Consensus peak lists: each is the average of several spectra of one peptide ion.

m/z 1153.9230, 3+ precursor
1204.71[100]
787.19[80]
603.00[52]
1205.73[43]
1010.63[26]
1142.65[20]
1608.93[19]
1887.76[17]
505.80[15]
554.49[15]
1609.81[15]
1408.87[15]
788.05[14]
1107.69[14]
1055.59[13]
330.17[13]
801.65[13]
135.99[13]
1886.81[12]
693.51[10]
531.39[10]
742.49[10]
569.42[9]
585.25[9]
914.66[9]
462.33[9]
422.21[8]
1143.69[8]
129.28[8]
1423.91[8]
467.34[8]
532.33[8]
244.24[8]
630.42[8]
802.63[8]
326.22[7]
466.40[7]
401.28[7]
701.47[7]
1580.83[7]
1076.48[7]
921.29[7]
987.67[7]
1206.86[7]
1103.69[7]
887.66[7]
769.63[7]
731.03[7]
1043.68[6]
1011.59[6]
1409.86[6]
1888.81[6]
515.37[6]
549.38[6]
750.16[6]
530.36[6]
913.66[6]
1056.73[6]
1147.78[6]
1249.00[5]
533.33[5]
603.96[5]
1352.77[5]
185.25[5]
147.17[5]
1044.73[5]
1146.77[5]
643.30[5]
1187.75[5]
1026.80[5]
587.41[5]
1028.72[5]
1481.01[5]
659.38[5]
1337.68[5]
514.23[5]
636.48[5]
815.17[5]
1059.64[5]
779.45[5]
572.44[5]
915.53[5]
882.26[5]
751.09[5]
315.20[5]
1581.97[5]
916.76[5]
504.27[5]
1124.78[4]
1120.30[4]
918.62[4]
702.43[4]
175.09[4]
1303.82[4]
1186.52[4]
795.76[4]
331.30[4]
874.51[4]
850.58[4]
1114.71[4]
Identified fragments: 147.17 = y1 +K, 572.44 = y5, 701.47 = y6 +E, 913.66 = y8 +PD, 1010.63 = y9 +P, 505.80 = y9^2+, 1107.69 = y10 +P, 1204.71 = y11 +P, 603.00 = y11^2+, 1303.82 = y12 +V, 315.20 = b3 +RTG, 462.33 = b4 +F, 549.38 = b5 +S, 636.48 = b6 +S, 693.51 = b7 +G, 887.66 = b9 +PP, 1055.59 = b11 +PA, 1142.65 = b12 +S, 1352.77 = b14 +PL, 1423.91 = b15 +A, 769.63 = b17^2+ +GG, 1608.93 = b18 +A, 1187.75 = y11-NH3, 531.39 = b5-H2O, 129.28 = a1 or y1-H2O, 554.49 = y10^2+ or y5-H2O, 135.99 = imm(Y), 1011.59 = y9 isotope, 1056.73 = b11 isotope, 1143.69 = b12 isotope, 1205.73 = y11 isotope, 1609.81 = b18 isotope
Sequences that fit:
1. RTGFSSGPPPASPLAGGAPSYNSVPPPPDEIQLAK (prob. 99%)
Elemental formula: C155H239N41O49 | Matched intensity: 48% | Bonds covered: 20 of 34 | Residues the ladder does not order: R1-G3, P10-A11, P13-L14, P19-S23, P28-D29, I31-A34

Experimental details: Sample: Zea mays. Fragmented by HCD. Fragment masses are of low resolution, good to about 0.5 m/z.